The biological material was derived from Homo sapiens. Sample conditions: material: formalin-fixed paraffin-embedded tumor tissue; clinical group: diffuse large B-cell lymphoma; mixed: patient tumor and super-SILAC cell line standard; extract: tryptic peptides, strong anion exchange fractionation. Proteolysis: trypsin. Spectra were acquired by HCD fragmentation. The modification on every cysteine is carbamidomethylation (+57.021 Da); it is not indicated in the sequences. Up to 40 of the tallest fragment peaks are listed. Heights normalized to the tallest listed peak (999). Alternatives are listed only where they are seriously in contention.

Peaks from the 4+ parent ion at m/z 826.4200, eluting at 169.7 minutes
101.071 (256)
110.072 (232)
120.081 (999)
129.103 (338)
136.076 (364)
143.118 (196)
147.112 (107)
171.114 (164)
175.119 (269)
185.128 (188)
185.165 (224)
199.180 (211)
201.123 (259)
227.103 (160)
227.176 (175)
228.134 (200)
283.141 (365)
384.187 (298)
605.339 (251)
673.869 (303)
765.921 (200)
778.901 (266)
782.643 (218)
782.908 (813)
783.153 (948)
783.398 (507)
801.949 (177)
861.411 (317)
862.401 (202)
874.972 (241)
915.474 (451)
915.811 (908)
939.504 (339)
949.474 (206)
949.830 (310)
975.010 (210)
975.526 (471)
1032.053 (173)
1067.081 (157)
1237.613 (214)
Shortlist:
1) SSPGQTPEEGAQALAEFAALHGPALRASGVPER at M+1, probability 0.80
2) something else, probability 0.20
Observed mass: 3301.651 Da (M+1 peak)
Assignments: 175.119 [y1], 605.339 [y12^2+], 673.869 [y13^2+], 765.921 [y15^2+], 874.972 [y17^2+], 939.504 [y18^2+], 975.010 [y19^2+], 1067.081 [y21^2+], 915.474 [y27^3+], 384.187 [y3-NH3], 283.141 [int(PGQ)], 101.071 [Q immonium], 110.072 [H immonium], 120.081 [F immonium], 915.811 [y27^3+ isotope]